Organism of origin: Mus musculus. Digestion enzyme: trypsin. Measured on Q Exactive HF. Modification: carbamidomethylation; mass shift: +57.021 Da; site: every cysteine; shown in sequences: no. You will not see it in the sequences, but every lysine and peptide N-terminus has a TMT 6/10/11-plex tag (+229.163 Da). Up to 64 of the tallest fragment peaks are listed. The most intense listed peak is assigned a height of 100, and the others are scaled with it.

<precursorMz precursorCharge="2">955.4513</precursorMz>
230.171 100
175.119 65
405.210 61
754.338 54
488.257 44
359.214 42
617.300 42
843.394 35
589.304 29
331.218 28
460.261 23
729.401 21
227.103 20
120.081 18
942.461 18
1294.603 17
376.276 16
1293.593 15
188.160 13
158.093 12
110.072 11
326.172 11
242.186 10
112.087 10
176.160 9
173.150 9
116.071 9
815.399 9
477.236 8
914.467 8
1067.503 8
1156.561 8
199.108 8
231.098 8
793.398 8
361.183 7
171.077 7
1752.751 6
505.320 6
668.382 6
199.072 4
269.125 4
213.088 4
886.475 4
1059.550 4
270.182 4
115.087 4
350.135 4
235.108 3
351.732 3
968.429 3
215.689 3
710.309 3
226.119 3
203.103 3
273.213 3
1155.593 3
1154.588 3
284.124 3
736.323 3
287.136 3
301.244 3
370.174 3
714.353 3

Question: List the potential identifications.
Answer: EEEPEVVDSFDTER, 99%

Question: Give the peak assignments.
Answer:
112.09 → imm(R-NH3)
120.08 → imm(F)
158.09 → y1-NH3+
175.12 → y1+
199.11 → EP-CO internal
203.10 → TE-CO internal
213.09 → TE-H2O internal
227.10 → EP internal
230.17 → cleaved tag
231.10 → TE internal
235.11 → SF internal
287.14 → y2-NH3+
326.17 → PEV internal
331.22 → a1+
350.14 → DSF internal
359.21 → b1+
405.21 → y3+
460.26 → a2+
488.26 → b2+
589.30 → a3+
617.30 → b3+
714.35 → b4+
736.32 → y6-H2O+
754.34 → y6+
815.40 → a5+
843.39 → b5+
914.47 → a6+
942.46 → b6+
968.43 → y8+
1067.50 → y9+
1156.56 → b8+
1293.59 → y11+
1294.60 → y11+ 13C

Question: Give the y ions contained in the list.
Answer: y1, y3, y6, y8, y9 and y11.

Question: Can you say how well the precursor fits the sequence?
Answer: Expected m/z 955.4469; deviation +4.6 ppm.